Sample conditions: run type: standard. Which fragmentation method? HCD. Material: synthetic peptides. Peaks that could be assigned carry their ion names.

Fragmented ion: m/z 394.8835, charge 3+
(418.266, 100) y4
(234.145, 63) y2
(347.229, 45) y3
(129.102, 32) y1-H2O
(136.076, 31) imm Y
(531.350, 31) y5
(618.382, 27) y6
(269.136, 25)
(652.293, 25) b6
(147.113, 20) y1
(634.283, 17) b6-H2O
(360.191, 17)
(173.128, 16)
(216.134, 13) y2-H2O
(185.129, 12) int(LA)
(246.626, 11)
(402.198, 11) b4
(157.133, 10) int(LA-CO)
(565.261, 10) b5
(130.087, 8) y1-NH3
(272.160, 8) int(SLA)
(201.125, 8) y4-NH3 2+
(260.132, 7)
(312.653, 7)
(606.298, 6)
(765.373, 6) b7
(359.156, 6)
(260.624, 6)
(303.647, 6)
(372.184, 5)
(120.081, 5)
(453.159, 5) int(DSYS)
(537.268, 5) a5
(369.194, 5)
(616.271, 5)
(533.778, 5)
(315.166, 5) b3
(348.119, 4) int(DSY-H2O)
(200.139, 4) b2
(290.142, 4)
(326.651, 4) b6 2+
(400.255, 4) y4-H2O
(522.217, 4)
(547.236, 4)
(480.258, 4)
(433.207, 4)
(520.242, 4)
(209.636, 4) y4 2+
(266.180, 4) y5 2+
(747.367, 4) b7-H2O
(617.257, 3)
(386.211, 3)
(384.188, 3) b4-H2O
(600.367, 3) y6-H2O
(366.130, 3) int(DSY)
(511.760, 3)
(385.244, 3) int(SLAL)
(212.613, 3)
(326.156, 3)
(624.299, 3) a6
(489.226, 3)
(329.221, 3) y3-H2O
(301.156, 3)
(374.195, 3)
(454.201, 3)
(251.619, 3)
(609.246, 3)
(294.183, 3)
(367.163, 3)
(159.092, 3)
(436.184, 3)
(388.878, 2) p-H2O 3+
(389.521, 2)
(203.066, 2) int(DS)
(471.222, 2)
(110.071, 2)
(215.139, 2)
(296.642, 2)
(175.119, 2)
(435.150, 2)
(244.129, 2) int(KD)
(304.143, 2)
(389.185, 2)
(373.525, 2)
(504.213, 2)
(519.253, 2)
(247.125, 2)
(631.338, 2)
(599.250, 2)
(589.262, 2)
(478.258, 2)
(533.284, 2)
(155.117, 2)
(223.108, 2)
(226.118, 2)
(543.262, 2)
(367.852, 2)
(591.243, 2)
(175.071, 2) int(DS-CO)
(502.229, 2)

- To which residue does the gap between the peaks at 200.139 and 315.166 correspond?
  Subtraction gives 115.027, which matches the residue mass of aspartate (D) (115.027).

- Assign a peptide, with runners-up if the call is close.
  AKDSYSLALSK (confidence 0.99)

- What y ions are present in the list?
  y1, y2, y3, y4, y5 and y6.

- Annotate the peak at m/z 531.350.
  Assignment for m/z 531.350: y5, i.e. the last 5 residues (LALSK), charge 1+.

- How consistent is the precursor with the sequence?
  The error is -0.4 ppm, given a calculated m/z of 394.8837.